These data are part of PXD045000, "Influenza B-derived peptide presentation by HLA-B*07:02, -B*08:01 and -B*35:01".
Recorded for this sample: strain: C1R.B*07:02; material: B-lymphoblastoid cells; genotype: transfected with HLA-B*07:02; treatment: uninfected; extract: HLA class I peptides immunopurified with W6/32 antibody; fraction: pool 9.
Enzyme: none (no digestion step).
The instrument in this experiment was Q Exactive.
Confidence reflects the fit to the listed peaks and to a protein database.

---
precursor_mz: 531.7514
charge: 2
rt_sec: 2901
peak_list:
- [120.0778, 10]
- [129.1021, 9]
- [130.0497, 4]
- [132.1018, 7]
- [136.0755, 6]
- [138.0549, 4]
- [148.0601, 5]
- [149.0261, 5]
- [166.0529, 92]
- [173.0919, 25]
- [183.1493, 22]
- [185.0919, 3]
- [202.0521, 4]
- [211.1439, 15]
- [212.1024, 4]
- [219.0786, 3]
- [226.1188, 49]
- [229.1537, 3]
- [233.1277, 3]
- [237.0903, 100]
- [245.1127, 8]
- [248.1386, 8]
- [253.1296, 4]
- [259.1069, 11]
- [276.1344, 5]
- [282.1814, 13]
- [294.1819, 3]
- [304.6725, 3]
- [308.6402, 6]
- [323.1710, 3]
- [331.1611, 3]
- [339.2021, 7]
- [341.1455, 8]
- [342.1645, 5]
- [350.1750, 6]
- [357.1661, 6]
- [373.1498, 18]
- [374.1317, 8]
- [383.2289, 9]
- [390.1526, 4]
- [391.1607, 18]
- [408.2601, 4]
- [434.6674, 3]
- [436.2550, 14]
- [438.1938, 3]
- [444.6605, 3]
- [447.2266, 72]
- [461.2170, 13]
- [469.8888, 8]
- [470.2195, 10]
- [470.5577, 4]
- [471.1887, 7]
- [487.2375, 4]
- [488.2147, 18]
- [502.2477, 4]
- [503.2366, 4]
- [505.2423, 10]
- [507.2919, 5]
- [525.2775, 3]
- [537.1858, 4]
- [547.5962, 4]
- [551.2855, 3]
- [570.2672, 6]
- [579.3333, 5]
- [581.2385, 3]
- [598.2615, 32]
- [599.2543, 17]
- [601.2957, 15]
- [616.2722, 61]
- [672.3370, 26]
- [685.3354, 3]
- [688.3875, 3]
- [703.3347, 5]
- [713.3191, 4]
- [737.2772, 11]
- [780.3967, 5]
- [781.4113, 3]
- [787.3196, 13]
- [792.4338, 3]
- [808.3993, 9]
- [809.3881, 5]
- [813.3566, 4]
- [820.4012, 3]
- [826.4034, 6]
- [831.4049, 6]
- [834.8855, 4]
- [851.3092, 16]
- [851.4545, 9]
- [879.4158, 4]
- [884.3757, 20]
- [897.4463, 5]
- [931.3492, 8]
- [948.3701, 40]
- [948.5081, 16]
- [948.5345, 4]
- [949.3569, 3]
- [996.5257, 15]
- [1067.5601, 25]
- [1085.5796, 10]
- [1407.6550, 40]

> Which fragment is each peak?
166.0529 y1
237.0903 y2
350.1750 y3
447.2266 y4
672.3370 y6
276.1344 b2
391.1607 b3
488.2147 b4
616.2722 b5
713.3191 b6
826.4034 b7
897.4463 b8
173.0919 y2-CH4SO
219.0786 y2-H2O
383.2289 y4-CH4SO
259.1069 b2-NH3
373.1498 b3-H2O
374.1317 b3-NH3
471.1887 b4-NH3
598.2615 b5-H2O
808.3993 b7-H2O
809.3881 b7-NH3
248.1386 a2
183.1493 internal PL-CO
211.1439 internal PL
226.1188 internal PQ
282.1814 internal PLA
323.1710 internal PQP
339.2021 internal QPL
341.1455 internal DPQ
436.2550 internal PQPL
507.2919 internal PQPLA

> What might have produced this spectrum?
1. QFDPQPLAM(+15.99) - 99%

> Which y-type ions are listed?
y1, y2, y3, y4 and y6.